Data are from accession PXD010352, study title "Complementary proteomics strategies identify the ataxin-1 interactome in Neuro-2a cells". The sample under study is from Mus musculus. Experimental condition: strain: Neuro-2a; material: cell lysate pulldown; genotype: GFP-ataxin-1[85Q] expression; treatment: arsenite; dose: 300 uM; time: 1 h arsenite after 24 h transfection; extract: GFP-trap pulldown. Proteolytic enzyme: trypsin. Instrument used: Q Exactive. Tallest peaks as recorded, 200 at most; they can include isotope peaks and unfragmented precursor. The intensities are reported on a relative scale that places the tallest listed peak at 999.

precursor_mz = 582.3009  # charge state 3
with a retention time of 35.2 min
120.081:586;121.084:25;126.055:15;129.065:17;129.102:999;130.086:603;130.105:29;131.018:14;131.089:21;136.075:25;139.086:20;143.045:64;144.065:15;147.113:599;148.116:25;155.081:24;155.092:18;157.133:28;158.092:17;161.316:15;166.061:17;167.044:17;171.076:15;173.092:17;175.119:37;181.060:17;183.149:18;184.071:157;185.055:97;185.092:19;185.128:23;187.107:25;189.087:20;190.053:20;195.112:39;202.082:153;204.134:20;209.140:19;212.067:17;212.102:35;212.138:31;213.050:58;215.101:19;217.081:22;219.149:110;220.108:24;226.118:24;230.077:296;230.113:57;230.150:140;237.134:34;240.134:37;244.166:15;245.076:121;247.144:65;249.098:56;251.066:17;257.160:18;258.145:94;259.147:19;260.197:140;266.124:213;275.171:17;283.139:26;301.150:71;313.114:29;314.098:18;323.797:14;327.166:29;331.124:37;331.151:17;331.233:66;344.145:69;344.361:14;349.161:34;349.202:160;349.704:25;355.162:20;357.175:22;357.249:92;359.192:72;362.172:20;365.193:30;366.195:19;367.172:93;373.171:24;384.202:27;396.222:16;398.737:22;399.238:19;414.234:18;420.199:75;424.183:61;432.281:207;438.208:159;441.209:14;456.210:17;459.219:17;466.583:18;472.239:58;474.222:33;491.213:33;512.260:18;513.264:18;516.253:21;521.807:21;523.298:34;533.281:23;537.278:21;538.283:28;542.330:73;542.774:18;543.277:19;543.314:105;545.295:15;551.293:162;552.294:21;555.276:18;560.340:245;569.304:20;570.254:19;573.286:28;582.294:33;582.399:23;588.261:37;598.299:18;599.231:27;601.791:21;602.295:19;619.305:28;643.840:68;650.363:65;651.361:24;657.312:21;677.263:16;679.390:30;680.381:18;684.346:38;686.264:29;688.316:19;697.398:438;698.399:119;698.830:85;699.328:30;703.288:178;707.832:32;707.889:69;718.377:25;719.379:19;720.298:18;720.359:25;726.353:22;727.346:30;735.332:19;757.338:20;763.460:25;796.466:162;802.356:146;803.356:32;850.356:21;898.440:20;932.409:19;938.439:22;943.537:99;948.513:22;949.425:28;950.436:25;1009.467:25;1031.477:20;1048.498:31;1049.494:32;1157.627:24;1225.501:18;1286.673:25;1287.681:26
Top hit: NDTKEDVFVHQTAIK
Assignment confidence: near certain, 99%
Chemical formula: C76H121N21O26; Calculated mass: 1743.8792 Da; Matched intensity: 77%; Cleavages seen: 13 of 14; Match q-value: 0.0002; Stretches of unproven order: N1-D2
Marked peaks:
120.081 immonium F
121.084 immonium F isotope
129.102 y1-H2O+
130.086 y1-NH3+
130.105 y1-H2O+ isotope
131.089 y1-NH3+ isotope
147.113 y1+
148.116 y1+ isotope
155.081 int. TA-H2O
157.133 int. AI-CO
173.092 int. TA
185.128 int. AI
187.107 int. DV-CO
189.087 int. DT-CO
202.082 a2+
209.140 int. VH-CO
212.067 b2-H2O+
212.138 int. TK-H2O
213.050 b2-NH3+
215.101 int. DV
217.081 int. DT
219.149 int. VF-CO
230.077 b2+
230.113 b4++
230.150 int. TK
237.134 int. VH
240.134 int. KE-H2O
245.076 int. ED
247.144 int. VF
258.145 int. KE
259.147 int. KE isotope
260.197 y2+
266.124 int. HQ
283.139 int. QTA-H2O
301.150 int. QTA
313.114 b3-H2O+
314.098 b3-NH3+
331.124 b3+
331.233 y3+
344.145 int. EDV
349.161 int. HQT-H2O
349.202 y6++
349.704 y6++ isotope
355.162 int. KED-H2O
359.192 int. TKE
362.172 int. DVF
365.193 int. VHQ
367.172 int. HQT
373.171 int. KED
384.202 int. FVH
398.737 y7++
399.238 y7++ isotope
414.234 int. QTAI
432.281 y4+
438.208 int. HQTA
441.209 b4-H2O+
459.219 b4+
472.239 int. KEDV
474.222 int. DTKE
491.213 int. EDVF
512.260 int. FVHQ
521.807 y9++
542.330 y5-H2O+
543.314 y5-NH3+
560.340 y5+
570.254 b5-H2O+
588.261 b5+
643.840 y11++
657.312 b11++
679.390 y6-H2O+
686.264 b6-NH3+
697.398 y6+
698.399 y6+ isotope
698.830 b12-H2O++
699.328 b12-H2O++ isotope
703.288 b6+
707.832 b12++
707.889 y12++
796.466 y7+
802.356 b7+
803.356 b7+ isotope
943.537 y8+
949.425 b8+
950.436 b8+ isotope
1048.498 b9+
1049.494 b9+ isotope
1157.627 y10+
1286.673 y11+
1287.681 y11+ isotope